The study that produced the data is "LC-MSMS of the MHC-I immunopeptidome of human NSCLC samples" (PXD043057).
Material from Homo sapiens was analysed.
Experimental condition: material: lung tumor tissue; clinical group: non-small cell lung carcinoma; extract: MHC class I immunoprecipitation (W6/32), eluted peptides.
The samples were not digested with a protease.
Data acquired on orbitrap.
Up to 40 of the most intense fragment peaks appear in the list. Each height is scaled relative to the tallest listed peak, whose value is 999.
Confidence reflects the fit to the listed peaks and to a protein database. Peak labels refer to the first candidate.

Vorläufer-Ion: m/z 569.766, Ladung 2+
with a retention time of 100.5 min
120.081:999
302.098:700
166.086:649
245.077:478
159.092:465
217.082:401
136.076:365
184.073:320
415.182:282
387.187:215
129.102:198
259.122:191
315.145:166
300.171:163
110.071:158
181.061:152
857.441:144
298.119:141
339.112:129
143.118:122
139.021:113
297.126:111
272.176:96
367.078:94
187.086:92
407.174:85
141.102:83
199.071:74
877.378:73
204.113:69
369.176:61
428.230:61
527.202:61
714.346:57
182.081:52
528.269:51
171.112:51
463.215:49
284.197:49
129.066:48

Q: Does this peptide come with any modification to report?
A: No reportable modification.

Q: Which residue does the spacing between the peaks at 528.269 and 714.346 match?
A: Measured gap 186.077 versus residue mass 186.079: a match to tryptophan (W).

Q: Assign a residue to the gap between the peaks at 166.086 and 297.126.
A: The spacing comes out at 131.040. That corresponds to methionine (M), residue mass 131.040.

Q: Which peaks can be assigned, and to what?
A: imm(F) = 120.081 | int GI-CO = 143.118 | imm(W) = 159.092 | y1 = 166.086 | int GI = 171.112 | a2 = 217.082 | b2 = 245.077 | int LW-CO = 272.176 | int GIL = 284.197 | y2 = 297.126 | int LW = 300.171 | b3 = 302.098 | int WQ = 315.145 | a4 = 387.187 | y3-H2O = 407.174 | b4 = 415.182 | int LWQ = 428.230 | b5 = 528.269 | b6 = 714.346

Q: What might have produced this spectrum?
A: DEGILWQMF
How sure: 0.99